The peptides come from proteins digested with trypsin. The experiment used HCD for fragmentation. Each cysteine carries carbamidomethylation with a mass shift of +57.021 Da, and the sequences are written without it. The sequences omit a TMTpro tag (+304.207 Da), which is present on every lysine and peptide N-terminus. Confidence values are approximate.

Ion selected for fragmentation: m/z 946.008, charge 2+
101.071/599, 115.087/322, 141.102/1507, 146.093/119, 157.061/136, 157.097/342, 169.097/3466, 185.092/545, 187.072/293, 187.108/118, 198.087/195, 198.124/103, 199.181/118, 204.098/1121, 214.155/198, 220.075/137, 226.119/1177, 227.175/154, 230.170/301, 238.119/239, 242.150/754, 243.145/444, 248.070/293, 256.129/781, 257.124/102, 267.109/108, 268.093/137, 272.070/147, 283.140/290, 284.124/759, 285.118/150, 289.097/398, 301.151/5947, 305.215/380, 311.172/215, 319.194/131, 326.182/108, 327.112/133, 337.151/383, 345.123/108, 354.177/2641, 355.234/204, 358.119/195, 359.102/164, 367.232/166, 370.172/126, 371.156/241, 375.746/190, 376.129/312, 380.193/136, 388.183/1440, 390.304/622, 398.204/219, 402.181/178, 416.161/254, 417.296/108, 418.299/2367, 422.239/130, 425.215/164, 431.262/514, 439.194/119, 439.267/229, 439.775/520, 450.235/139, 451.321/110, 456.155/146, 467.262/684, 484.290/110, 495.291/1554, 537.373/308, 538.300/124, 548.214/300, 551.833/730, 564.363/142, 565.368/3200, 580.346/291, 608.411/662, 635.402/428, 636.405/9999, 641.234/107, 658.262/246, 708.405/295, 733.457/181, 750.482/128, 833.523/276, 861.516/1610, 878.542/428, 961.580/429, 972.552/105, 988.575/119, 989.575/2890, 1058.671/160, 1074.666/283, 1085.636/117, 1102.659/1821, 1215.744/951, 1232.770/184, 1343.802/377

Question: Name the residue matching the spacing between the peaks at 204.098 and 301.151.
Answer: The difference is 97.053, which corresponds to proline (P), residue mass 97.053.

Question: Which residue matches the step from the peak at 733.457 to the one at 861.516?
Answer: The gap is 128.059, which matches glutamine (Q), residue mass 128.059.

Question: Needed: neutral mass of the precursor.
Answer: Mass (neutral) 1890.001 Da, computed as (m/z − 1.00728) × 2.

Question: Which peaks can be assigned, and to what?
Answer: 204.098 y2 +AN, 301.151 y3 +P, 388.183 y4 +S, 548.214 y5 +C, 418.299 b1 +L, 565.368 b2 +F, 636.405 b3 +A, 733.457 b4 +P, 861.516 b5 +Q, 989.575 b6 +Q, 1102.659 b7 +I, 1215.744 b8 +L, 1343.802 b9 +Q, 187.072 y2-NH3, 283.140 y3-H2O, 284.124 y3-NH3, 370.172 y4-H2O, 371.156 y4-NH3, 658.262 y6-H2O, 972.552 b6-NH3, 1085.636 b7-NH3, 390.304 a1, 537.373 a2, 608.411 a3, 833.523 a5, 961.580 a6, 1074.666 a7, 141.102 internal AP-CO, 157.097 internal SP-CO, 169.097 internal AP, 185.092 internal SP, 198.124 internal PQ-CO, 199.181 internal IL-CO, 214.155 internal QI-CO, 220.075 internal CS-CO, 226.119 internal PQ, 227.175 internal IL, 238.119 internal SPA-H2O, 242.150 internal QI, 248.070 internal CS, 256.129 internal SPA, 257.124 internal QQ, 289.097 internal QC, 327.112 internal CSP-H2O, 345.123 internal CSP, 354.177 internal PQQ, 355.234 internal QIL, 358.119 internal QCS-H2O, 376.129 internal QCS, 402.181 internal LQC, 416.161 internal CSPA, 425.215 internal APQQ, 467.262 internal PQQI, 580.346 internal PQQIL, 708.405 internal PQQILQ, 101.071 Q immonium, 305.215 whole tag

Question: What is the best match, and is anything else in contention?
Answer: LFAPQQILQCSPAN, probability 99%

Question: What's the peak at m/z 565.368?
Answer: m/z 565.368: b2, the first 2 residues (LF), charge 1+.

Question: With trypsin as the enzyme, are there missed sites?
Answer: No missed cleavages.